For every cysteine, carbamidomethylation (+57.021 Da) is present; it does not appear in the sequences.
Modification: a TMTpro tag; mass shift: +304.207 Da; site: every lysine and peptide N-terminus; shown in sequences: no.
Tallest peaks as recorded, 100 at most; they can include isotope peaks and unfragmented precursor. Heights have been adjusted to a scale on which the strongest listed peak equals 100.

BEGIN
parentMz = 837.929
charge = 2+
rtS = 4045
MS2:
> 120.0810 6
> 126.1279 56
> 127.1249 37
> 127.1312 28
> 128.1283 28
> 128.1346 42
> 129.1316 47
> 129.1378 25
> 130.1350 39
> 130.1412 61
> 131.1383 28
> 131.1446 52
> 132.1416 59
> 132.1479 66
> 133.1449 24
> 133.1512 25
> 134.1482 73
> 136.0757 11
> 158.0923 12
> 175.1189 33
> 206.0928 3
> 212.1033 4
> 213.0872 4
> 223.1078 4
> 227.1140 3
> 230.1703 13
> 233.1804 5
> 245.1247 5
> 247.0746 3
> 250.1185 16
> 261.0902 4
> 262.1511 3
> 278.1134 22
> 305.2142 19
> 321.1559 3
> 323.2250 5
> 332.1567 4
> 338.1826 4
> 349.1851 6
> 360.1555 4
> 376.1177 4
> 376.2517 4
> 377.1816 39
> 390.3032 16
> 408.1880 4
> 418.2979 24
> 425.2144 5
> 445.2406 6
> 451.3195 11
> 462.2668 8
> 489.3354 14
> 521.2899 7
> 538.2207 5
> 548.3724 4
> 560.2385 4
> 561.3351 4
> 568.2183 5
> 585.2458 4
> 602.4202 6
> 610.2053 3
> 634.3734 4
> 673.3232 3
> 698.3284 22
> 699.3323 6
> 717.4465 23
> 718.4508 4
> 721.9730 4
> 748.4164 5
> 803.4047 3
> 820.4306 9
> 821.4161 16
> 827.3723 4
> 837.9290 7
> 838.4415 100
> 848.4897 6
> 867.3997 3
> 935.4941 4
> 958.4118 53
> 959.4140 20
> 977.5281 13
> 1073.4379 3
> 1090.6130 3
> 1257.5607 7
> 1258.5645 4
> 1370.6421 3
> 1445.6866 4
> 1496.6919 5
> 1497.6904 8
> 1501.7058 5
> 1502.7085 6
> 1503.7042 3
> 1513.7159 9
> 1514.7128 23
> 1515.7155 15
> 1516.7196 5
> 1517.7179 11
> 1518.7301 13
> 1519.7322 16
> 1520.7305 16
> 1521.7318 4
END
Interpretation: LALDMEICSYR, probability 99%
Formula: C66[13C]7H120N16[15N]2O22S2
Calculated monoisotopic mass: 1673.8442 Da
Share of listed intensity explained: 67%
Backbone bonds with an ion: 10 of 10
Protein match: Lamin B2 (Lmnb2, D3ZLC1)
Protein's organism: Rattus norvegicus
Precursor neutral mass: 1673.843 Da
Order taken from the database: none
Assignments:
reporter: 126.1279
reporter: 127.1249
reporter: 127.1312
reporter: 128.1283
reporter: 128.1346
reporter: 129.1316
reporter: 129.1378
reporter: 130.1350
reporter: 130.1412
reporter: 131.1383
reporter: 131.1446
reporter: 132.1416
reporter: 132.1479
reporter: 133.1449
reporter: 133.1512
reporter: 134.1482
Imm-Y: 136.0757
y1-NH3: 158.0923
y1: 175.1189
cleaved tag: 305.2142
y2-NH3: 321.1559
y2: 338.1826
int. DME: 376.1177
a1: 390.3032
y3-NH3: 408.1880
b1: 418.2979
y3: 425.2144
b2: 489.3354
y4-NH3: 568.2183
y4: 585.2458
b3: 602.4202
y5: 698.3284
y5 isotope: 699.3323
b4: 717.4465
b4 isotope: 718.4508
y6: 827.3723
precursor^2+: 837.9290
b5: 848.4897
y7: 958.4118
y7 isotope: 959.4140
b6: 977.5281
y8: 1073.4379
b7: 1090.6130
y10: 1257.5607
y10 isotope: 1258.5645

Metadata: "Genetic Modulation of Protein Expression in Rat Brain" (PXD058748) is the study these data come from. Organism: Rattus norvegicus. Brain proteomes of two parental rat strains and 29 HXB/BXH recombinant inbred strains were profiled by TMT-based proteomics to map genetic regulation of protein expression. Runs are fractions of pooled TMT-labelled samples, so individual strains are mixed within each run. Sample conditions: material: whole brain. Proteins were cut into peptides with trypsin. Fragmentation: HCD; instrument: Orbitrap Fusion.